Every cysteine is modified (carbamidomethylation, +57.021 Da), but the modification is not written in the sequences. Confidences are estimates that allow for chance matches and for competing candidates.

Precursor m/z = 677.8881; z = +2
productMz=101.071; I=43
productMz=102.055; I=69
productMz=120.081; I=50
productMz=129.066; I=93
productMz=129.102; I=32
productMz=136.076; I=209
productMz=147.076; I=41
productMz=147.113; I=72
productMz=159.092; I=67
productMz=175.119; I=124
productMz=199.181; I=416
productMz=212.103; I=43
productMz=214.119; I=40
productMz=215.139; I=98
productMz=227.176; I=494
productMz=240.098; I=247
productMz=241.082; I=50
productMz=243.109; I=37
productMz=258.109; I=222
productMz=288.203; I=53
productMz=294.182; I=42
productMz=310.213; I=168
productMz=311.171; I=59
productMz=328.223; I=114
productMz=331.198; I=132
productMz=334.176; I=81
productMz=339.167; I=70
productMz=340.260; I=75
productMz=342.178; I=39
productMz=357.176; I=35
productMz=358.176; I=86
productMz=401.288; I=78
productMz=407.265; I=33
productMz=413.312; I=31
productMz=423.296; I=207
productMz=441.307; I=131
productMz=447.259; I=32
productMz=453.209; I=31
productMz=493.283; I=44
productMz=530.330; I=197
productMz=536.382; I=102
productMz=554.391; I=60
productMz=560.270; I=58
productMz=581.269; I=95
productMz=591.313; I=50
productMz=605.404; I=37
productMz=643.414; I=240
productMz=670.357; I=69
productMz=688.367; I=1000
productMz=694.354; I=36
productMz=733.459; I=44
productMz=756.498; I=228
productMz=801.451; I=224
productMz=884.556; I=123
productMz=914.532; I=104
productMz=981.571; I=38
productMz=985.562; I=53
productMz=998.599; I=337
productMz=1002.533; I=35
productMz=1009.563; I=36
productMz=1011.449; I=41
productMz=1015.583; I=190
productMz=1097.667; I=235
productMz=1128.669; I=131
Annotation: 175.119 [y1]; 288.203 [y2]; 401.288 [y3]; 530.330 [y4]; 643.414 [y5]; 756.498 [y6]; 884.556 [y7]; 998.599 [y8]; 1097.667 [y9]; 258.109 [b2]; 357.176 [b3]; 981.571 [y8-17]; 240.098 [b2-18]; 241.082 [b2-17]; 339.167 [b3-18]; 453.209 [b4-18]; 581.269 [b5-18]; 694.354 [b6-18]; 102.055 [a1]; 342.178 [internal QVN]; 101.071 [immonium Q]
Rank 1: EQVNQLIELLR
Confidence in the match: secure, 99%
Also possible: n/a
Modified residues: none | Formula: C59H103N17O19 | Precursor error: +0.0 ppm | Intensity explained: 33% | Cleavages seen: 9 of 10 | Source protein: Slr0869 protein (slr0869, P73765) | Residues: 13-23 | Protein's organism: Synechocystis sp. | Observed mass: 1353.762 Da | Order not shown by the fragments: E1-Q2
Probable co-eluting peptide: ILLTIIPPYPSK (2+), giving 147.113 [y1]; 227.176 [b2]; 331.198 [y3]; 340.260 [b3]; 441.307 [b4]; 554.391 [b5]; 591.313 [y5]; 688.367 [y6]; 801.451 [y7]; 914.532 [y8]; 1015.583 [y9]; 1128.669 [y10]

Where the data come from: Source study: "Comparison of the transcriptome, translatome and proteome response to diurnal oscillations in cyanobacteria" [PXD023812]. Species: Synechocystis sp. PCC 6803 substr. GT-I. The sample: strain: PCC 6803 substrain GT-I; material: cells; medium: BG-11; setting: turbidostat photobioreactor, artificial day-night light regime, 7% CO2. Proteolysis: trypsin. Fragmentation: HCD; instrument: Q Exactive HF.